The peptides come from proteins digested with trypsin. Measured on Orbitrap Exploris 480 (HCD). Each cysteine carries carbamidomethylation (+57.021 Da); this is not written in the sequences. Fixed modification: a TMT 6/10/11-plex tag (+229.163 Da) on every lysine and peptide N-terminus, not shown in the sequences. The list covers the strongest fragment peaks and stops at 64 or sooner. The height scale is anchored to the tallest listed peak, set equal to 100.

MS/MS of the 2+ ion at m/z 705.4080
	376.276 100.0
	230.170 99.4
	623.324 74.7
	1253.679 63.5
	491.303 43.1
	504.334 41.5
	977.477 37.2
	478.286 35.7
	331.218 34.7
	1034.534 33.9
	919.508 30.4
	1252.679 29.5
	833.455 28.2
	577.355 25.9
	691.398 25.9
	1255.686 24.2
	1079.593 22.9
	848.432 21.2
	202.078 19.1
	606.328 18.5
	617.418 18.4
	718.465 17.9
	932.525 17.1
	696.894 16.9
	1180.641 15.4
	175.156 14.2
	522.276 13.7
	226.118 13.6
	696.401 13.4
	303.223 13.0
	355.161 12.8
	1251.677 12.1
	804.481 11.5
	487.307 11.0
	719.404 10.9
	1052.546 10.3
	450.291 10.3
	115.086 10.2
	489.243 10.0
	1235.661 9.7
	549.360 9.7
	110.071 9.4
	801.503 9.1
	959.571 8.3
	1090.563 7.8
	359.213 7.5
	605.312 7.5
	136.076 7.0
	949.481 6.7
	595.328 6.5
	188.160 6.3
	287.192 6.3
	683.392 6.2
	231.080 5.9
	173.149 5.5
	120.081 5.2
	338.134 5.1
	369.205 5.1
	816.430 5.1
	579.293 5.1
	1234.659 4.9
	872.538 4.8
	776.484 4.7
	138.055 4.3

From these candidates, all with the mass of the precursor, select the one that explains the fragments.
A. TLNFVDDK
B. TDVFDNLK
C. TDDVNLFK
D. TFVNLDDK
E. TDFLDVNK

D

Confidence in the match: very high
Assignments:
376.276: y1+
230.170: intact tag
491.303: y2+
478.286: b2+
331.218: b1+
1034.534: b7+
919.508: b6+
833.455: y5+
577.355: b3+
691.398: b4+
1079.593: y7+
606.328: y3+
932.525: y6+
696.894: prec-NH3++
696.401: prec-H2O++
303.223: a1+
804.481: b5+
450.291: a2+
549.360: a3+
120.081: immonium F
816.430: y5-NH3+
776.484: a5+